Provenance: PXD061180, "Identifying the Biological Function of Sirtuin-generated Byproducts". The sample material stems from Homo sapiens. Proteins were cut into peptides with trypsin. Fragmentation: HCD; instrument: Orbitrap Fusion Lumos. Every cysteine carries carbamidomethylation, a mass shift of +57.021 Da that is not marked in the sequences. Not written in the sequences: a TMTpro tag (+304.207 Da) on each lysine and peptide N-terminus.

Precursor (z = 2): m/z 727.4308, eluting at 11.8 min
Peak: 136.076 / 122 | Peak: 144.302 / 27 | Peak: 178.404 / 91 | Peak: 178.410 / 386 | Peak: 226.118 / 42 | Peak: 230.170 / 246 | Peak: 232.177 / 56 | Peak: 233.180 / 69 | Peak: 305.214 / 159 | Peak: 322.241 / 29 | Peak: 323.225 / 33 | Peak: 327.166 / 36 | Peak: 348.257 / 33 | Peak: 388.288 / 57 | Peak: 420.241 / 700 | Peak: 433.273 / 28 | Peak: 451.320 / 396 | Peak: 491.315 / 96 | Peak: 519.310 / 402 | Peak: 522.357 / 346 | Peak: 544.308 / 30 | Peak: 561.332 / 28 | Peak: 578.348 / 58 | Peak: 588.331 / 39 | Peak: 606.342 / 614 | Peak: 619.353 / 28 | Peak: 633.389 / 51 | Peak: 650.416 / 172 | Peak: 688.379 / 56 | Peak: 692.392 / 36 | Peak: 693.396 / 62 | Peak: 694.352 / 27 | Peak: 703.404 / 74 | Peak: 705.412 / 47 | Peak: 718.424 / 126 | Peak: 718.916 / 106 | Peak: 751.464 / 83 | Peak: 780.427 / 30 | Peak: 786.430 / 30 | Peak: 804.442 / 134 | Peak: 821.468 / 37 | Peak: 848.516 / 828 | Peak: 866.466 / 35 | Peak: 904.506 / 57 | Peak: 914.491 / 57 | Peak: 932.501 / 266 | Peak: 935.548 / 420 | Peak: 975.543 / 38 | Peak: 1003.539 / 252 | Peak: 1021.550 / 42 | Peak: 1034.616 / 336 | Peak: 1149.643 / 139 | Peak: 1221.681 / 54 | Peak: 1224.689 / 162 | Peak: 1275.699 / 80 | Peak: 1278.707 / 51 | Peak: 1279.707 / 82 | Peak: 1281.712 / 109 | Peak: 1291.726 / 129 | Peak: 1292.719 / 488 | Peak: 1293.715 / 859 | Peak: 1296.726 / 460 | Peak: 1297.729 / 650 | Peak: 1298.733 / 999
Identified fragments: y1 451.320; y2 522.357; y3 650.416; y4 751.464; y5 848.516; y6 935.548; y7 1034.616; b1 420.241; b2 519.310; b3 606.342; b5 804.442; b6 932.501; b7 1003.539; y3-NH3 633.389; b3-H2O 588.331; b5-H2O 786.430; b6-H2O 914.491; a2 491.315; a3 578.348; a6 904.506; a7 975.543; parent-H2O 2+ 718.424; parent-NH3 2+ 718.916; internal-PTQ 327.166; whole tag 305.214
Match: DVSPTQAK
Probability: 0.99
Modified residues: only the fixed ones
Theoretical neutral mass: 1452.8433 Da
Error: +2.5 ppm
Bonds covered: 7 of 7
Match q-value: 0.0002
Protein: Conserved oligomeric Golgi complex subunit 1 (COG1, Q8WTW3)
Species: Homo sapiens
Precursor neutral mass: 1452.847 Da